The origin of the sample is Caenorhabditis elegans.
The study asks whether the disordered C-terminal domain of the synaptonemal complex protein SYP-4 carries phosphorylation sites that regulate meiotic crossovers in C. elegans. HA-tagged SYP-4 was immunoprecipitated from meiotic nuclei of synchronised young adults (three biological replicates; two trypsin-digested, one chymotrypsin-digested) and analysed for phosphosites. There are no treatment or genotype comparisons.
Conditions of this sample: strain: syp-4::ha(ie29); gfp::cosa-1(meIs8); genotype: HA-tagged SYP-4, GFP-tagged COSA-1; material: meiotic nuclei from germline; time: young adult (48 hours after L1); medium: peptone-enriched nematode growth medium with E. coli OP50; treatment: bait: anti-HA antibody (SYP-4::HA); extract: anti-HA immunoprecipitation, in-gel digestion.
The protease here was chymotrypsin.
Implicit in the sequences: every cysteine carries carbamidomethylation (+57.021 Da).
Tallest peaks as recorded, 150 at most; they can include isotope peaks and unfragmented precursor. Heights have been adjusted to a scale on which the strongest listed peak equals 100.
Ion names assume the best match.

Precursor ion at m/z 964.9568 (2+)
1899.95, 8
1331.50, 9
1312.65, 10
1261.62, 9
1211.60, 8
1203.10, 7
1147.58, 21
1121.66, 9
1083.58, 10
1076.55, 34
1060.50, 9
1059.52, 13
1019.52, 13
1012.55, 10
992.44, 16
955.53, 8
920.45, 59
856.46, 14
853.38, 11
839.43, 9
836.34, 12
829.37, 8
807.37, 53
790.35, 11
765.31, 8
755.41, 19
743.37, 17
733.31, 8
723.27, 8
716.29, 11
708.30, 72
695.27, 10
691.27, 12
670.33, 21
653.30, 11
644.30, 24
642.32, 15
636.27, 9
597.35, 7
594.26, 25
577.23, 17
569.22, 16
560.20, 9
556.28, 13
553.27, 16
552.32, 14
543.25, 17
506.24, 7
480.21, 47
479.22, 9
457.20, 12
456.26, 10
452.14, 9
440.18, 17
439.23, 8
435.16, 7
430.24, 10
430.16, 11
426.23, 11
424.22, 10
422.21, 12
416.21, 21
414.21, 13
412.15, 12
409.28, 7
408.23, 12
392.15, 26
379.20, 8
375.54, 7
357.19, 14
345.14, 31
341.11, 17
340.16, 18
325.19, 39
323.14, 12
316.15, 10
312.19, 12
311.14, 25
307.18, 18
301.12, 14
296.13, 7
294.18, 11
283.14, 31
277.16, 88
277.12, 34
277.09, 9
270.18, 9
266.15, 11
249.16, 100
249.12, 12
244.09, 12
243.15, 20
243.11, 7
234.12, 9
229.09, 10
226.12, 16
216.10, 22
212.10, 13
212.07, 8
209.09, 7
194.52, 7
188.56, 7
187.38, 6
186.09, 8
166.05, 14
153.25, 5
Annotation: 166.05 y1+ | 480.21 y4+ | 594.26 y5+ | 708.30 y6+ | 807.37 y7+ | 920.45 y8+ | 1019.52 y9+ | 1076.55 y10+ | 1147.58 y11+ | 1261.62 y12+ | 277.16 b2+ | 424.22 b3+ | 553.27 b4+ | 853.38 b7+ | 277.09 y2-H2O+ | 416.21 y4-CH4SO+ | 577.23 y5-NH3+ | 644.30 y6-CH4SO+ | 691.27 y6-NH3+ | 743.37 y7-CH4SO+ | 790.35 y7-NH3+ | 856.46 y8-CH4SO+ | 955.53 y9-CH4SO+ | 1012.55 y10-CH4SO+ | 1059.52 y10-NH3+ | 1083.58 y11-CH4SO+ | 1312.65 y13-CH4SO+ | 765.31 b6-NH3+ | 836.34 b7-NH3+ | 992.44 b9-NH3+ | 249.16 a2+ | 243.11 internal NAG | 270.18 internal GVI | 301.12 internal DNA | 357.19 internal NNK | 392.15 internal FED | 414.21 internal NNKG | 430.16 internal EDNA | 440.18 internal YFE | 456.26 internal VNNK
Peptide call: IYFEDNAGVIVNNKGEM(+15.99)
P(correct): 99%
Other possibilities: none in contention
Mods: oxidation on M17 | Elemental formula: C84H129N21O29S | Theoretical neutral mass: 1927.8986 Da | Share of listed intensity explained: 52% | Cleavages seen: 13 of 16 | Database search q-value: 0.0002 | Neutral mass: 1927.899 Da | Specificity: one end was not made by the enzyme | Order not shown by the fragments: I1-Y2, K14-E16